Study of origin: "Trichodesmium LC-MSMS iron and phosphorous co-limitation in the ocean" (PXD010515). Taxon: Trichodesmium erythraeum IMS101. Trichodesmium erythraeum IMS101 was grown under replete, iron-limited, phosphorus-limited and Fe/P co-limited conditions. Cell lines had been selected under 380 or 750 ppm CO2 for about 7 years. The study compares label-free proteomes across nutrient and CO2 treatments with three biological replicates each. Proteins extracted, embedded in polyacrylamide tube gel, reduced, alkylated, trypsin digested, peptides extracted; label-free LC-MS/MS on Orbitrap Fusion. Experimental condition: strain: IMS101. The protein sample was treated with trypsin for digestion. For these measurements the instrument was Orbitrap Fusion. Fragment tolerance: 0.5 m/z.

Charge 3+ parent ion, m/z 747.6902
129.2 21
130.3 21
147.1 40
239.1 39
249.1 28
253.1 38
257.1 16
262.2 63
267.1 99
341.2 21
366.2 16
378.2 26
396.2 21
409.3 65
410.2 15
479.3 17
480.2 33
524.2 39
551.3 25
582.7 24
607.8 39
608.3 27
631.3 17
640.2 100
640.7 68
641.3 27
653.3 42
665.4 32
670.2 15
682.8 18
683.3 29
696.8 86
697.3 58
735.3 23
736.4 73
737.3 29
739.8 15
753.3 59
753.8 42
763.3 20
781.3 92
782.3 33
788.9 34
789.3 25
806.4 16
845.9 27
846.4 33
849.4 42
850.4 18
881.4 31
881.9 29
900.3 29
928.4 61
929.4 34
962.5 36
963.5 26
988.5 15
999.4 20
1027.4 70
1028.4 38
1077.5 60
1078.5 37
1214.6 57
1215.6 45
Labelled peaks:
mz,ion
147.1,y1+ +K
262.2,y2+ +D
409.3,y3+ +F
480.2,y4+ +A
551.3,y5+ +A
665.4,y6+ +N
736.4,y7+ +A
849.4,y8+ +I
962.5,y9+ +L
1077.5,y10+ +D
1214.6,y11+ +H
607.8,y11++
267.1,b2+ +HE
396.2,b3+ +E
524.2,b5+ +GA
653.3,b6+ +E
781.3,b7+ +Q
928.4,b8+ +F
1027.4,b9+ +V
582.7,b10++ +H
640.2,b11++ +D
696.8,b12++ +L
753.3,b13++ +I
788.9,b14++ +A
845.9,b15++ +N
881.4,b16++ +A
129.2,y1-H2O+
249.1,b2-H2O+
378.2,b3-H2O+
763.3,b7-H2O+
631.3,b11-H2O++
239.1,a2+
900.3,a8+
999.4,a9+
410.2,y3+ 13C
737.3,y7+ 13C
782.3,b7+ 13C
850.4,y8+ 13C
929.4,b8+ 13C
963.5,y9+ 13C
1028.4,b9+ 13C
1078.5,y10+ 13C
1215.6,y11+ 13C
Peptide matches:
- HEEGAEQFVHDLIANAAFDK (secure, 99%)
Modifications: none
Elemental formula: C99H145N27O33
Mass error: -0.5 ppm
Bonds covered: 17 of 19
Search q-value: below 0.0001
From protein: dTDP-6-deoxy-L-hexose 3-O-methyltransferase (Tery_3108, Q10ZT3)
Residues: 128-147
Protein's organism: Trichodesmium erythraeum
Precursor neutral mass: 2240.049 Da
Order not fixed by the main ion series: H1-E2, G4-A5